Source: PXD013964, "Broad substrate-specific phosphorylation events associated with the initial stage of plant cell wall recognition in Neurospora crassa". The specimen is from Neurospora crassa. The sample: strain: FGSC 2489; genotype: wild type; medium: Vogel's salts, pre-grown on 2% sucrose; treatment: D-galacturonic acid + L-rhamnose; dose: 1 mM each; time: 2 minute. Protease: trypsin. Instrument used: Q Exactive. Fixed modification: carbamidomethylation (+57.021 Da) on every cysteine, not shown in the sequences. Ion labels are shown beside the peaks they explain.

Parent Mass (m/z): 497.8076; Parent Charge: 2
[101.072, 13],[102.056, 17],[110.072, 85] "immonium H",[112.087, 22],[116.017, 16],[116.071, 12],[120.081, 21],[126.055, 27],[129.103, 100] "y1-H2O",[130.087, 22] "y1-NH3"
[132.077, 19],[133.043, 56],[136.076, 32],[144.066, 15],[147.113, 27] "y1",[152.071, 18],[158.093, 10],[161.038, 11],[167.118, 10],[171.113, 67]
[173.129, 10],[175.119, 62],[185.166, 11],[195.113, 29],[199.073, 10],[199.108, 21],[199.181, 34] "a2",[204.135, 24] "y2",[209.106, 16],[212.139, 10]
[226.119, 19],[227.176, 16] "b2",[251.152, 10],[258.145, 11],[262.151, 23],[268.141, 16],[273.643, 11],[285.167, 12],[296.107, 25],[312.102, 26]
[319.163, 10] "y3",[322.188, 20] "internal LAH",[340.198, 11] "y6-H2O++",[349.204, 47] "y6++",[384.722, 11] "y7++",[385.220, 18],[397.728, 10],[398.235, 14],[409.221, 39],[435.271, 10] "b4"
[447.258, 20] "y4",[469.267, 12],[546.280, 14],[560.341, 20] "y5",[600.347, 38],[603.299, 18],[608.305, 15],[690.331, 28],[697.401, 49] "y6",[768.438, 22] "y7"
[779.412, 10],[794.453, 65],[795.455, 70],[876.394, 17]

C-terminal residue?
Lysine, symbol K.

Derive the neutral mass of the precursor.
With 1.00728 as the proton mass, (m/z − 1.00728) × 2 = 993.601 Da.

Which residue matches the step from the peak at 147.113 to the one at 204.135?
The residue matching the gap of 57.022 is glycine (G), residue mass 57.021.

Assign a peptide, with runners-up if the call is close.
ILAHLKDGK [almost certain, 99%]

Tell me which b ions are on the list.
b2 and b4.

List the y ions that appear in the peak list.
y1, y2, y3, y4, y5, y6 and y7.

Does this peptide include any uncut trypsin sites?
missed=1; after K6.